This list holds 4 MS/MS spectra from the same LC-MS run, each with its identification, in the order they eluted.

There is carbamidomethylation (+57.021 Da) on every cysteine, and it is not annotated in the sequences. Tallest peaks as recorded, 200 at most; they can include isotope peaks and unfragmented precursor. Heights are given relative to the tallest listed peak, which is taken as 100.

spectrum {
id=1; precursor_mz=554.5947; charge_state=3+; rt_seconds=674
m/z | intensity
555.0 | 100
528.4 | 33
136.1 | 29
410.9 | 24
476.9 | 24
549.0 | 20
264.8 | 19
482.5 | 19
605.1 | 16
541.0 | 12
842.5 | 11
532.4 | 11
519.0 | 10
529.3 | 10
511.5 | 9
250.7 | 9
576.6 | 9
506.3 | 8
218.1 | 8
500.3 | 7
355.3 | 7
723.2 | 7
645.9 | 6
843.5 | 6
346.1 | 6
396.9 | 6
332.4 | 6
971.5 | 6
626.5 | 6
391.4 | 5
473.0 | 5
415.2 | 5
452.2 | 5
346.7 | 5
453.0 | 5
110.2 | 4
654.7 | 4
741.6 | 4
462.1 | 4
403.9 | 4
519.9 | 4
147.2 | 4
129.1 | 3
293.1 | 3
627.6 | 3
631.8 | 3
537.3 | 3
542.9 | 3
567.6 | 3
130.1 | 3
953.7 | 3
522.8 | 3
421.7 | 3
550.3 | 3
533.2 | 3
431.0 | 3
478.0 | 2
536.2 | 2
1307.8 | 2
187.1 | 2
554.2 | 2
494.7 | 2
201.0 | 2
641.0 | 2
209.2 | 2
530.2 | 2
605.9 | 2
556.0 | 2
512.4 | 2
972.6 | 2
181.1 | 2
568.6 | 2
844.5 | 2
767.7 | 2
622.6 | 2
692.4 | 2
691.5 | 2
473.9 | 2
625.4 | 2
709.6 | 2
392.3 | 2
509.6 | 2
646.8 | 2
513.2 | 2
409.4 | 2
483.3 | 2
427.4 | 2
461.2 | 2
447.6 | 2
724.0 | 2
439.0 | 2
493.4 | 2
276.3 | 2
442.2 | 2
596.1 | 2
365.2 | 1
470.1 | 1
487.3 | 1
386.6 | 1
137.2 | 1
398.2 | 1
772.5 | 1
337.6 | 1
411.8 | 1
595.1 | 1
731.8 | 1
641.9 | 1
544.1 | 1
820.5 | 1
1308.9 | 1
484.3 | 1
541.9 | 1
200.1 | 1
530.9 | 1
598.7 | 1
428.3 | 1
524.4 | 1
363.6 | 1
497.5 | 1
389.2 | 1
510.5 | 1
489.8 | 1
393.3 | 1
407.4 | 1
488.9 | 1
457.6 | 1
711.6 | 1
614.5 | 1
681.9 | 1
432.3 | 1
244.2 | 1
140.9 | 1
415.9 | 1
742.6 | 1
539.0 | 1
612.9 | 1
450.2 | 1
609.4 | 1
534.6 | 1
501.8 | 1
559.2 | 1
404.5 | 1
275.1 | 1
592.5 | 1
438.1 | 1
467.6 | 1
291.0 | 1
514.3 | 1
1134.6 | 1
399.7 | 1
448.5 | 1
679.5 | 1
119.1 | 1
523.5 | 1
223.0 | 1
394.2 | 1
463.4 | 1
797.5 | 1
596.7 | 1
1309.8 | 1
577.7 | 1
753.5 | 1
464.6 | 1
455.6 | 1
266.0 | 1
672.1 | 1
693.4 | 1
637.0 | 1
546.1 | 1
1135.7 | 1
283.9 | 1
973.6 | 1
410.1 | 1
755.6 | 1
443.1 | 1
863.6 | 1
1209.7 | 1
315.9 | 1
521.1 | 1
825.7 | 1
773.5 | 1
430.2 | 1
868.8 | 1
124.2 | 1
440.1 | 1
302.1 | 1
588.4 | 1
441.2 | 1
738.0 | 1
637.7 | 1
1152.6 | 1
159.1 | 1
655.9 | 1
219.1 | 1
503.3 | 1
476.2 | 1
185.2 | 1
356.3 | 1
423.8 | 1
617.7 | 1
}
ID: RAYHYETDDGVHAK (prob. 99%)
Neutral mass: 1660.762 Da
Annotated peaks:
y1 147.2
y2 218.1
y3 355.3
y5 511.5
y6 626.5
y7 741.6
y8 842.5
y9 971.5
y10 1134.6
b3 391.4
b4 528.4
b4++ 264.8
b5 691.5
b6 820.5
b6++ 410.9
b8++ 519.0
b9++ 576.6
b10++ 605.1
b10+++ 403.9
b11 1307.8
b11++ 654.7
b12++ 723.2
b12+++ 482.5
b13+++ 506.3
parent-H2O+++ 549.0
immonium H 110.2
immonium Y 136.1
y3 isotope 356.3
b3 isotope 392.3
y5 isotope 512.4
b4 isotope 529.3
y7 isotope 742.6
y8 isotope 843.5
y9 isotope 972.6
y10 isotope 1135.7
b11 isotope 1308.9

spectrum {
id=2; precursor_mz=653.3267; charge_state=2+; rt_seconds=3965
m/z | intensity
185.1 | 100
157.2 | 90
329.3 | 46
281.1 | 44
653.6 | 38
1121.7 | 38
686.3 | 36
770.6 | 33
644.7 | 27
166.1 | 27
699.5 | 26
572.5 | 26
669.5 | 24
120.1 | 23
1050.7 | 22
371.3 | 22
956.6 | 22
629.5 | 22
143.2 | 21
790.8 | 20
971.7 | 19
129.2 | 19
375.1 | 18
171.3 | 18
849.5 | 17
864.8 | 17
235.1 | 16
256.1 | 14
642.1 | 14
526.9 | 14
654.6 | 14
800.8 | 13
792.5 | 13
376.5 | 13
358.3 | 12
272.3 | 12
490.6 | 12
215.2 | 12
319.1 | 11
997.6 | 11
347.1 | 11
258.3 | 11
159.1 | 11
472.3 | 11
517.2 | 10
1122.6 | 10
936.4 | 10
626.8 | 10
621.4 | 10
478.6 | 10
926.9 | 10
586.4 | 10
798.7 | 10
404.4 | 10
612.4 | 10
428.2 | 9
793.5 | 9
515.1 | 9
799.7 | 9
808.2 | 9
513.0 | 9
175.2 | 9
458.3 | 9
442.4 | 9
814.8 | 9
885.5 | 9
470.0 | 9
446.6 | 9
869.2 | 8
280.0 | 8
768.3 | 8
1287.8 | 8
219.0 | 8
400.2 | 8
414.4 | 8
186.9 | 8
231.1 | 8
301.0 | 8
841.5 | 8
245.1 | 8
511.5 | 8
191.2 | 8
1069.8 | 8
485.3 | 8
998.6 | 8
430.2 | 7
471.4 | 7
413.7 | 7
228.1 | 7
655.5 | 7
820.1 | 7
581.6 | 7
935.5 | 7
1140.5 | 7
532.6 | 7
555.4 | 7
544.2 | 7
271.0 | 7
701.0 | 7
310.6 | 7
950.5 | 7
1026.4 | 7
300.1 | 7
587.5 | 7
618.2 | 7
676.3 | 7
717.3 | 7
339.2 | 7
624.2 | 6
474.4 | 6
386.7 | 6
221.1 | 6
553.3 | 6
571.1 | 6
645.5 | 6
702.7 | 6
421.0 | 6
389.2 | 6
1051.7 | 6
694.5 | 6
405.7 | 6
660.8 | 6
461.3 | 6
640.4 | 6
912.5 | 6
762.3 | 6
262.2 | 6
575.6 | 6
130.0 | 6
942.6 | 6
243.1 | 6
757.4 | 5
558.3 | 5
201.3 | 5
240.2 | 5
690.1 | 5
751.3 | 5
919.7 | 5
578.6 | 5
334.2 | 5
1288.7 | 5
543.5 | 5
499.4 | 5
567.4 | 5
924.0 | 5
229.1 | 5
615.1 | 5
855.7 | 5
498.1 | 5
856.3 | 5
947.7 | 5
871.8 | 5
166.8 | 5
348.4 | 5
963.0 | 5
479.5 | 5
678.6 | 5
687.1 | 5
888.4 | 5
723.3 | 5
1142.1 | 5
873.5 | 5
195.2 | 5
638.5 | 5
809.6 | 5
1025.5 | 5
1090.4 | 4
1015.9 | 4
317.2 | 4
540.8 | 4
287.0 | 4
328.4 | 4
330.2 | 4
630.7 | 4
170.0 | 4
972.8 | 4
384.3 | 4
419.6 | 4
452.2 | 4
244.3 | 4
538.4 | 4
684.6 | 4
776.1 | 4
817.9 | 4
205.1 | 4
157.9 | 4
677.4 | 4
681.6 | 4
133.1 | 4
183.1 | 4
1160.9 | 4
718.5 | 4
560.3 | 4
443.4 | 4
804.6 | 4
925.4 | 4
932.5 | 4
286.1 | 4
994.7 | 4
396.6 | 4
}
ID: ALADAAREGGLDF (prob. 99%)
Neutral mass: 1304.639 Da
Annotated peaks:
y1 166.1
y2 281.1
y9 935.5
y10 1050.7
y11 1121.7
b2 185.1
b4 371.3
b5 442.4
b7 669.5
b8 798.7
b9 855.7
b10 912.5
a2 157.2
a5 414.4
parent-H2O++ 644.7
immonium F 120.1
y10 isotope 1051.7

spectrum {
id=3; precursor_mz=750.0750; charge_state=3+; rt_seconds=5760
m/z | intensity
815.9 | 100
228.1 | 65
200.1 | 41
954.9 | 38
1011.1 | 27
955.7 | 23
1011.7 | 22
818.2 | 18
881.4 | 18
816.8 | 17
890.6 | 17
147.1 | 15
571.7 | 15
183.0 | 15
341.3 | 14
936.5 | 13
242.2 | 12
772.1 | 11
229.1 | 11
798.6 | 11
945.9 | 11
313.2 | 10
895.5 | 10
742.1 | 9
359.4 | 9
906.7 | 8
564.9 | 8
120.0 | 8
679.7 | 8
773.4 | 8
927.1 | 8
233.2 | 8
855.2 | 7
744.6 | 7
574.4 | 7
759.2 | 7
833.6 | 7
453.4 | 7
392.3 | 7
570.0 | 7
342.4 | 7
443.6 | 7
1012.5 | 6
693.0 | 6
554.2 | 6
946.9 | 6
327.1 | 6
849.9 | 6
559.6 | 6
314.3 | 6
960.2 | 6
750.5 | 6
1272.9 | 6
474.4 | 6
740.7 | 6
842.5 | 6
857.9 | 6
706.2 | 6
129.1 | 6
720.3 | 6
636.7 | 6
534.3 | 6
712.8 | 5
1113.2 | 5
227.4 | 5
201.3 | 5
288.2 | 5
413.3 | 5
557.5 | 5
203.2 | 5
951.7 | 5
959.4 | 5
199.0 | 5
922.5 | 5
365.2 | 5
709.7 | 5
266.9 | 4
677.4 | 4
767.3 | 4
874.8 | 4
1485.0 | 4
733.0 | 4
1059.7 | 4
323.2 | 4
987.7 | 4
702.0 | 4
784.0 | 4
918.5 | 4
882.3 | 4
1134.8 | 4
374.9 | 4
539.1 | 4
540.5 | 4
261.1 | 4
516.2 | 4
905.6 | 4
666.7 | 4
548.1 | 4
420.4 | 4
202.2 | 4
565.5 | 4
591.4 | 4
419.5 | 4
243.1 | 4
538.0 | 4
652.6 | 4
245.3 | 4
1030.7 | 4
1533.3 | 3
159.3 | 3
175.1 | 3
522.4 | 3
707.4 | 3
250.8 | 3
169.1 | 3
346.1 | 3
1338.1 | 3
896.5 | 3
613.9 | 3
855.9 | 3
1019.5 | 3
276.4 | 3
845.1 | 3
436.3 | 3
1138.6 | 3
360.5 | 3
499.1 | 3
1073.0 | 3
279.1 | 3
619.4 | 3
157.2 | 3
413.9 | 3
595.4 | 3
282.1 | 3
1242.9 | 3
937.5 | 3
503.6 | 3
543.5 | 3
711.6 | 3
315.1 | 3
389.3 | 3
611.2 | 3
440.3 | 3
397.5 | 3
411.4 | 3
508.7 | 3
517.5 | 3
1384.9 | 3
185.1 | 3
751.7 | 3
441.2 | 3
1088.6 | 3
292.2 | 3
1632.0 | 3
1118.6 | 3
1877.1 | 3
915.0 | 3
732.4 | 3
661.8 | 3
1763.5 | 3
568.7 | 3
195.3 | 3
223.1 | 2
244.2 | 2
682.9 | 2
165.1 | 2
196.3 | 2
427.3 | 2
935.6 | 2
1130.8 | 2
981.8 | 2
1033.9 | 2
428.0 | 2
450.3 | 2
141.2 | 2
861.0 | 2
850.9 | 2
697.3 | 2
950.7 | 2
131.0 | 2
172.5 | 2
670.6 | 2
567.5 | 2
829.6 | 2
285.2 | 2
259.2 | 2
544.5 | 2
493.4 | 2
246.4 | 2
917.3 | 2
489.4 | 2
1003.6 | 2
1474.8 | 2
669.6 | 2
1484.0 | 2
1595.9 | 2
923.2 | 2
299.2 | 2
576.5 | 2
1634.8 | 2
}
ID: AGVIFMPISEAIREYPDLVK (prob. 99%)
Neutral mass: 2247.203 Da
Annotated peaks:
y1 147.1
y3 359.4
y4 474.4
y5 571.7
y8 1019.5
y14++ 815.9
y15++ 881.4
y16++ 954.9
y17++ 1011.1
b3 228.1
b4 341.3
b6 619.4
b8 829.6
b17-H2O++ 936.5
a3 200.1
a4 313.2
b17++ or y16-H2O++ 945.9
immonium F 120.0
y3 isotope 360.5

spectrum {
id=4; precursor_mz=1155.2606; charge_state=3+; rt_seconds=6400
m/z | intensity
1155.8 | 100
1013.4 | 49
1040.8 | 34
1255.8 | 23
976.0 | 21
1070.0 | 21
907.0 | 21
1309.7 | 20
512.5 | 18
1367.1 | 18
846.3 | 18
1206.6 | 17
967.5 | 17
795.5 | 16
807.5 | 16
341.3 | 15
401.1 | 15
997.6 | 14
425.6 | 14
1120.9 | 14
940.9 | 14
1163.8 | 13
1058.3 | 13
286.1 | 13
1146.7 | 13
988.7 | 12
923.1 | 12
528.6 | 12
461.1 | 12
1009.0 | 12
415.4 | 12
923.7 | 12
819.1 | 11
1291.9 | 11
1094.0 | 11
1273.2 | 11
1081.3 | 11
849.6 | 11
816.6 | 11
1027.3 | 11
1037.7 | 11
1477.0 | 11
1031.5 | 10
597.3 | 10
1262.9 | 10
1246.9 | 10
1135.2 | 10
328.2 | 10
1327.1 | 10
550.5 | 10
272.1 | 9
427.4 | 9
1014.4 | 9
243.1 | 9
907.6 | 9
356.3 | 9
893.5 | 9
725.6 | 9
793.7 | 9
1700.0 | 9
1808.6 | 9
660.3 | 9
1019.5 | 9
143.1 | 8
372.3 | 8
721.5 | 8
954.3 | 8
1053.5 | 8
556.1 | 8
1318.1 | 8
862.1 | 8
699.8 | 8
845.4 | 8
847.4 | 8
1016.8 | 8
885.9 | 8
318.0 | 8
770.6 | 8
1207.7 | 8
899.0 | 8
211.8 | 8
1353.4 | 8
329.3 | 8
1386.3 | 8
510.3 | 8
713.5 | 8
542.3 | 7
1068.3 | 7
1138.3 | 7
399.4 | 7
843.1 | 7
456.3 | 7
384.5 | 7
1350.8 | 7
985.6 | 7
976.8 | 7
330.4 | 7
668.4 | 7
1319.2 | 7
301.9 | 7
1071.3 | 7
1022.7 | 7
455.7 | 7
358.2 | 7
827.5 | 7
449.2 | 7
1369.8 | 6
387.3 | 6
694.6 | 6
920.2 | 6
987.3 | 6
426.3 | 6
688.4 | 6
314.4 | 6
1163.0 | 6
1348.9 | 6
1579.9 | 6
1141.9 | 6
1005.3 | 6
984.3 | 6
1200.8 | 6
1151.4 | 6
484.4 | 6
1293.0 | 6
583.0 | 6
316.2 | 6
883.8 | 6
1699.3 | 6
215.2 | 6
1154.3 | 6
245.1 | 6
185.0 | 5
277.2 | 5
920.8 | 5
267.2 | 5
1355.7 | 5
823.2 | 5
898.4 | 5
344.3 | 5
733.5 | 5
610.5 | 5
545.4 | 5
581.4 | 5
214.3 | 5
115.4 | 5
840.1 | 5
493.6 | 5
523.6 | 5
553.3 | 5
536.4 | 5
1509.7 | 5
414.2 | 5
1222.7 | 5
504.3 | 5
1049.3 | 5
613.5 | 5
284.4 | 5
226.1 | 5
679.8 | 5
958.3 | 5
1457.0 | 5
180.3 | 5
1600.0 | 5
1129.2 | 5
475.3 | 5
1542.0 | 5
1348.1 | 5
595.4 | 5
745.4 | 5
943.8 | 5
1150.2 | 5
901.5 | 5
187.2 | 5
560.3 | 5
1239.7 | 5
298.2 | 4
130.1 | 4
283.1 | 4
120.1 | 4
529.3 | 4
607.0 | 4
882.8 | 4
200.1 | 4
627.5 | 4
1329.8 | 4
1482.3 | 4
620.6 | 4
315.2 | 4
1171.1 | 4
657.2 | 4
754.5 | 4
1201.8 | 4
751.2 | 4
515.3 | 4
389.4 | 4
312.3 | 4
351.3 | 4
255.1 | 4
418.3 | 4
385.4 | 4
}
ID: AILEEVDLAVLCLPDDASRETAALADSLPGGGPK (prob. 90%)
Neutral mass: 3462.760 Da
Annotated peaks:
y4 358.2
y5 415.4
y6 512.5
y9 827.5
y10 898.4
y18++ 849.6
y19++ 907.0
y22++ 1070.0
y24++ 1206.6
y25++ 1255.8
b2 185.0
b3 298.2
b4 427.4
b10 1053.5
b19++ 1040.8
b28++ 1477.0
y21++ or y30+++ 1013.4

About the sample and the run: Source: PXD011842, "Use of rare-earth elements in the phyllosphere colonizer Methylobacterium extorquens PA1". This sample is of Methylorubrum extorquens PA1 origin. Sample conditions: strain: PA1; material: bacterial cells. Enzymatic digestion was performed using trypsin. Instrument = Orbitrap Fusion; fragmentation = HCD. Fragment m/z values are accurate only to about 0.5.